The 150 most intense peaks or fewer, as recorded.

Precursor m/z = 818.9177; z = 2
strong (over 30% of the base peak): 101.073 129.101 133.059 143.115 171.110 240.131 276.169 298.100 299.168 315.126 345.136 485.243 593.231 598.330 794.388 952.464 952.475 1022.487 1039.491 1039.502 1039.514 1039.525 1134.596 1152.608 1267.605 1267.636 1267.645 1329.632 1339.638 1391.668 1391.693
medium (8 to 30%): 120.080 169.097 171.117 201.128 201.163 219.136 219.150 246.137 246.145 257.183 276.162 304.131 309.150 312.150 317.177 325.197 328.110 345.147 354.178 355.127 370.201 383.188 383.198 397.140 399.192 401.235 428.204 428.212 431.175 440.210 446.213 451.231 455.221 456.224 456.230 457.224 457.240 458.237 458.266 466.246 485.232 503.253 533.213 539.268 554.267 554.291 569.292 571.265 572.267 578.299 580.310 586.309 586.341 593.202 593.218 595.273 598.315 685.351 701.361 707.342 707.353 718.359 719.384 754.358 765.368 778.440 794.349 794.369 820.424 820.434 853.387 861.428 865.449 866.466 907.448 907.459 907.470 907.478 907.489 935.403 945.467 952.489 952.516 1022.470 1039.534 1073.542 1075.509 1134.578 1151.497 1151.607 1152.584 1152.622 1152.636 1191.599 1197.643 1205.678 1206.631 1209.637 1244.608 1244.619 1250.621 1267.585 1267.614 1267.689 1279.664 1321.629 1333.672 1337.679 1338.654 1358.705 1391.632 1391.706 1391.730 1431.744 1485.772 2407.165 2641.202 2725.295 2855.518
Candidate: GLQADLSSFKSQELN - 0.99
Molecular formula: C70H113N19O26
Intensity explained: 30%
Cleavages seen: 11 of 14
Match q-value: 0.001
Protein: Low affinity immunoglobulin epsilon Fc receptor (FCER2, P06734)
Species: Homo sapiens
Order taken from the database: G1-L2, K10-S11, Q12-E13
Fragment ions:
  133.059 y1
  246.145 y2
  503.253 y4
  718.359 y6
  865.449 y7
  952.475 y8
  1039.502 y9
  1152.584 y10
  1267.614 y11
  1338.654 y12
  171.110 b2
  299.168 b3
  370.201 b4
  485.232 b5
  598.315 b6
  685.351 b7
  1134.578 b11
  1391.668 b13
  572.267 y5-H2O
  701.361 y6-NH3
  1022.487 y9-NH3
  1250.621 y11-NH3
  1321.629 y12-NH3
  580.310 b6-H2O
  754.358 b8-H2O
  1244.619 b12-H2O
  143.115 a2
  457.240 a5
  315.126 QAD internal
  345.136 SQE internal
  428.212 LQAD internal
  101.073 immonium Q
  120.080 immonium F
  866.466 y7 M+1
  1339.638 y12 M+1

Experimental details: Sampled organism(s): Homo sapiens. Sample conditions: run type: fraction series; strain: IHW09100; material: HLA-homozygous B lymphoblastoid cells; medium: RPMI with 15% fetal bovine serum and sodium pyruvate; extract: HLA-DQ-bound peptides (SPVL3 antibody affinity eluate); fraction: RP-HPLC fraction 22. Measurement was carried out with no protease digestion. Spectra were acquired on TripleTOF 5600.